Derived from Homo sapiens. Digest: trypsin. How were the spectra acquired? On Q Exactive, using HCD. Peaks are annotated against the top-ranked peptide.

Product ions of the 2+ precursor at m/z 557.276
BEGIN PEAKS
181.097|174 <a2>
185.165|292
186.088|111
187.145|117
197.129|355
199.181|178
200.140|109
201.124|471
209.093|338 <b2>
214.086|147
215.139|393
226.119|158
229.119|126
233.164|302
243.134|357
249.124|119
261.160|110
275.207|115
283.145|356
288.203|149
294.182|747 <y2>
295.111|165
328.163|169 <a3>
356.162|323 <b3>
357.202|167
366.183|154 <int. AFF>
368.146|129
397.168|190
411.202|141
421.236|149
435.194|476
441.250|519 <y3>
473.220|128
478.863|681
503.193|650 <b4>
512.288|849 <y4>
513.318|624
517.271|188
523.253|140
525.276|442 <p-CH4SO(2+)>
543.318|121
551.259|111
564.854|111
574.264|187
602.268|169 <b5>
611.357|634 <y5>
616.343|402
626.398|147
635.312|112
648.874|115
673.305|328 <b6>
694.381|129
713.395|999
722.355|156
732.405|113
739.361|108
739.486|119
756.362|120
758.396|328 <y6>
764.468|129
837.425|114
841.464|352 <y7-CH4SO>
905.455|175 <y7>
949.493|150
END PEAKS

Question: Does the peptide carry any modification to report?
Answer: Yep: cyclisation to pyroglutamate on the N-terminus and oxidation on M4.

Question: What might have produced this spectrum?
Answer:
1. [Gln->pyro-Glu]-QPFM[Oxidation]VAFFK, 99%

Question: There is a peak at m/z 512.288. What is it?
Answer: That peak, m/z 512.288, is y4: the last 4 residues (AFFK), charge 1+.

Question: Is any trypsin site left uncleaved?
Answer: Zero.

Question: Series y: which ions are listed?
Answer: y2, y3, y4, y5, y6 and y7.

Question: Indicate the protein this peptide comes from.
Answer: Bone morphogenetic protein 5 (BMP5, P22003), residues 298 to 306; the same sequence is also encoded elsewhere (other genes: 2).